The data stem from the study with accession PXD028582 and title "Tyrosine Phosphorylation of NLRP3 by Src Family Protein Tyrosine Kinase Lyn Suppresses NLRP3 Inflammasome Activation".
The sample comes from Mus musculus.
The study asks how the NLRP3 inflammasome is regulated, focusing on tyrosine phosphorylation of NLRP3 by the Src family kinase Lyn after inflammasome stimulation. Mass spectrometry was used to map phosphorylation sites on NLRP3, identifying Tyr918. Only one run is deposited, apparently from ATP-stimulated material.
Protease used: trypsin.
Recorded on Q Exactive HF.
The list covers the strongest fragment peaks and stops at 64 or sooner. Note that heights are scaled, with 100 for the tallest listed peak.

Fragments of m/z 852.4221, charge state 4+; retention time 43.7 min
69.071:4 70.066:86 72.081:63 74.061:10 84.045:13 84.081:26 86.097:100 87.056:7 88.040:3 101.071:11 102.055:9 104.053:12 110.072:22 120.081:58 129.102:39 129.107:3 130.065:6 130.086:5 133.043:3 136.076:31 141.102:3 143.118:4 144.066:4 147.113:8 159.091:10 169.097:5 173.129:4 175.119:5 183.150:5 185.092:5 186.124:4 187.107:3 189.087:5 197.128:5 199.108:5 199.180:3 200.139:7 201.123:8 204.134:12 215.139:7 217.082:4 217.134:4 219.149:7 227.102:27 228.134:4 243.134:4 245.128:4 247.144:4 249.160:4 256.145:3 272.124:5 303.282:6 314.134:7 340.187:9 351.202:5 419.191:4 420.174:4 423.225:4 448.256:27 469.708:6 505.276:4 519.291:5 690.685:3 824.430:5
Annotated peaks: 147.113: y_1; 74.061: y_1^2; 204.134: y_2; 351.202: y_3; 448.256: y_4; 519.291: y_5; 824.430: y_8; 217.082: b_2; 420.174: b_7^2; 469.708: b_8^2; 129.102: y_1-H2O; 130.086: y_1-NH3; 186.124: y_2-H2O; 187.107: y_2-NH3; 88.040: a_1; 189.087: a_2; 141.102: internal AP-CO; 169.097: internal AP; 173.129: internal LS-CO; 185.092: internal SP; 197.128: internal IT-H2O; 199.108: internal PE-CO; 201.123: internal LS; 215.139: internal IT; 217.134: internal PF-CO; 219.149: internal VF-CO; 227.102: internal PE; 243.134: internal EI; 245.128: internal PF; 247.144: internal VF; 272.124: internal VGD; 314.134: internal SPE; 340.187: internal PEI; 419.191: internal FVGD; 70.066: Imm-P; 72.081: Imm-V; 84.045: Imm-E-H2O; 84.081: Imm-K-NH3; 86.097: Imm-L/I; 87.056: Imm-N; 102.055: Imm-E; 110.072: Imm-H; 120.081: Imm-F
Best hit: DTSNHFHVFVGDLSPEITTEDIKSAFAPFGK, probability 90%
Modified residues: none
Organism: Mus musculus
Neutral mass: 3405.659 Da